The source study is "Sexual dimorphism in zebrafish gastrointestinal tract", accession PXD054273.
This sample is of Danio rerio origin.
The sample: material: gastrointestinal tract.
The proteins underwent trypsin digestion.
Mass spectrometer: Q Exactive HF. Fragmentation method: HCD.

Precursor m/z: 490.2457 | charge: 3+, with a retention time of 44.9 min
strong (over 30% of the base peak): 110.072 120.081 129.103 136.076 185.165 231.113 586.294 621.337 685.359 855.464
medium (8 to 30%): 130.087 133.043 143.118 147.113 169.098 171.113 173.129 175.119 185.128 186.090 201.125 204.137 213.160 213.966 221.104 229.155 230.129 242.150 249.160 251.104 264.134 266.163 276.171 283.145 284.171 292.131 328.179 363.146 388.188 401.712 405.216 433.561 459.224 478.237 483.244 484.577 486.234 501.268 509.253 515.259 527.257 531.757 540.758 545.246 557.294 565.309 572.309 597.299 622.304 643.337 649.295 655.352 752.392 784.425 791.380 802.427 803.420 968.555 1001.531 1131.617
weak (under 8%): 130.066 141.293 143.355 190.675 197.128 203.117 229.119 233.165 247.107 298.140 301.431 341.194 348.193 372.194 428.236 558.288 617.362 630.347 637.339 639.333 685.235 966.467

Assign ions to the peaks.
ion	m/z
y1+ +K	147.113
y2+ +H	284.171
y4+ +NE	527.257
y4++	264.134
y5+ +K	655.352
y5++	328.179
y6+ +F	802.427
y6++	401.712
y7++ +Y	483.244
y8++ +D	540.758
y9++ +L	597.299
y1-H2O+	129.103
y1-NH3+	130.087
y2-H2O+	266.163
y5-H2O+	637.339
y8-H2O++	531.757
b3-NH3+	372.194
b4-H2O+	486.234
b5-H2O+	649.295
immonium H	110.072
immonium F	120.081
immonium Y	136.076

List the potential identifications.
QFLDYFKNEHK
Estimated confidence: 0.99

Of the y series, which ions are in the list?
y1, y2, y4, y5, y6, y7, y8 and y9.